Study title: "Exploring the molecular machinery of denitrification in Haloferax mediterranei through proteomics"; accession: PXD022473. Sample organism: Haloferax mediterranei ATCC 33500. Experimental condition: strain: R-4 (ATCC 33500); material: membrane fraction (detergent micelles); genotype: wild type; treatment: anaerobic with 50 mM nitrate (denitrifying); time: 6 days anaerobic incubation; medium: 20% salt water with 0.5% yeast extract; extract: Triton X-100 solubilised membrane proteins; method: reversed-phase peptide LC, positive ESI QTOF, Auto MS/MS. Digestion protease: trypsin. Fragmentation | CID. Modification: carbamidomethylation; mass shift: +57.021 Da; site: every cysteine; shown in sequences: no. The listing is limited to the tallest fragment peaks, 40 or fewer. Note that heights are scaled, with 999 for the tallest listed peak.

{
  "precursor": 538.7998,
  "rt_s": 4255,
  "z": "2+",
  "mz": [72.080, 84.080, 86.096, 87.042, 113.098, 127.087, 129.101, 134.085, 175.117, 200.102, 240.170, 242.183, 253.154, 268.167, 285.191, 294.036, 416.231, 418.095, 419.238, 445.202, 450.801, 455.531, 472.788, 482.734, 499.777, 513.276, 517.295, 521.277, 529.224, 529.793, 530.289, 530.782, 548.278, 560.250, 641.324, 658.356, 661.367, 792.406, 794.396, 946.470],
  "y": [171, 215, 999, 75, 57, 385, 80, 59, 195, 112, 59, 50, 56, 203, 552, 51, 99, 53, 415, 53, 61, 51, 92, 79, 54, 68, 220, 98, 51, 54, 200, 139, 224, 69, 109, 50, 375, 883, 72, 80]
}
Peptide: LK[Carbamyl]MLEPFR
Conf.: 80%
Other candidates: [Carbamyl]-LKMLEPFR 10%
Taxon: Haloferax mediterranei | Precursor neutral mass: 1075.585 Da
Fragment ions, taking the likeliest candidate: 175.12 -> y(1), 419.24 -> y(3), 548.28 -> y(4), 661.37 -> y(5), 792.41 -> y(6), 285.19 -> b(2), 416.23 -> b(3), 658.36 -> b(5), 946.47 -> y(7)-NH3, 268.17 -> b(2)-NH3, 641.32 -> b(5)-NH3, 529.79 -> precursor-H2O^2, 530.29 -> precursor-NH3^2, 86.10 -> Imm-L/I